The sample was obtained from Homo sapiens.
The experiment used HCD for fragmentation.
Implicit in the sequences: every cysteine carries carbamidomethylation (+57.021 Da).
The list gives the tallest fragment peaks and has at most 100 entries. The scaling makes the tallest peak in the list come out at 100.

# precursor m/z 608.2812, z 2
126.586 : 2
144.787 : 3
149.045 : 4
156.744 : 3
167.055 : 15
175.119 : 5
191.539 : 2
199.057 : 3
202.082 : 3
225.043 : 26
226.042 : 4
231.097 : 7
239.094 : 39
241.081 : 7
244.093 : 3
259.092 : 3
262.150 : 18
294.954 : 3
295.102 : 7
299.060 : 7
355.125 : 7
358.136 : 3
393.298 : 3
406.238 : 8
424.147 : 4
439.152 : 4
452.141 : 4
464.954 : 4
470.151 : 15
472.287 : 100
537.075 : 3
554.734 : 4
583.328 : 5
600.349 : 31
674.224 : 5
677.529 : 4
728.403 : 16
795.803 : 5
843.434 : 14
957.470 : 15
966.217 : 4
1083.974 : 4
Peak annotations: {"175.119": "y1 +R", "262.150": "y2 +S", "472.287": "y4 +PL", "600.349": "y5 +Q", "728.403": "y6 +Q", "843.434": "y7 +D", "957.470": "y8 +N", "259.092": "b2 +EE", "583.328": "y5-NH3", "241.081": "b2-H2O", "355.125": "b3-H2O", "470.151": "b4-H2O", "231.097": "a2", "244.093": "EN internal", "358.136": "NDQ internal"}
Candidate: EENDQQPLSR [0.99]
Modified residues: none
Elemental formula: C48H78N16O21
Precursor error: -4.0 ppm
Intensity explained: 59%
Protein match: Gamma-tubulin complex component 5 (TUBGCP5, Q96RT8)
Observed mass: 1214.548 Da